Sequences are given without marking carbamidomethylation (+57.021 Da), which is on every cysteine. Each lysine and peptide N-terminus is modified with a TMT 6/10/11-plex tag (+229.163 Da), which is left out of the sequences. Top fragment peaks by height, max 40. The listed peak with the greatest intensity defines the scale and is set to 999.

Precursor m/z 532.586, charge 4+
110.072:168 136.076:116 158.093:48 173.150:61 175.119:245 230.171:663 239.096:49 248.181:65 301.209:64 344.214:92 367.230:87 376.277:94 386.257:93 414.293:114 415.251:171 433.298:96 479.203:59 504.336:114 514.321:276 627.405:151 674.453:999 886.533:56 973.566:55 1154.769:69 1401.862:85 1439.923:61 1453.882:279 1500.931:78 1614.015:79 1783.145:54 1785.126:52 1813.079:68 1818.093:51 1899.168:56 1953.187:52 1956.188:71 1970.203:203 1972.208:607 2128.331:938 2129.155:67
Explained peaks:
* 158.093 = y1-NH3
* 175.119 = y1
* 230.171 = intact tag
* 344.214 = b1
* 415.251 = b2
* 514.321 = b3
* 627.405 = b4
* 674.453 = y4
* 886.533 = y6
* 973.566 = y7
* 1154.769 = b7
* 1401.862 = y9
* 1453.882 = b10
* 1500.931 = y10
* 1614.015 = y11
Interpretation: NAVIVAKSPDAAKR
Chance of being right: 0.99
Monoisotopic mass: 2126.3144 Da | Bonds covered: 9 of 13 | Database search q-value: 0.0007 | Protein match: Phosphoribosyl pyrophosphate synthase-associated protein 1 (PRPSAP1, Q14558) | Protein positions: 170-183 | Taxon: Homo sapiens | Measured neutral mass: 2126.315 Da | Residues whose order the peaks leave open: A6-K7, P9-D10, A11-K13

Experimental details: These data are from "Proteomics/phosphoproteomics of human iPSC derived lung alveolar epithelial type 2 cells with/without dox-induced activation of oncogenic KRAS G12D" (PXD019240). In terms of species, the sample is from Homo sapiens. The sample: strain: iPSC line with NKX2-1 GFP and SFTPC tdTomato reporters; material: iPSC-derived alveolar epithelial type 2 cells; genotype: doxycycline-inducible KRAS G12D in AAVS1; extract: whole proteome; tmt mix: doxycycline vs vehicle. enzyme=trypsin. Mass spectrometer: Q Exactive HF-X. Processing: isotope clusters collapsed and converted to charge 1; other peaks left as measured.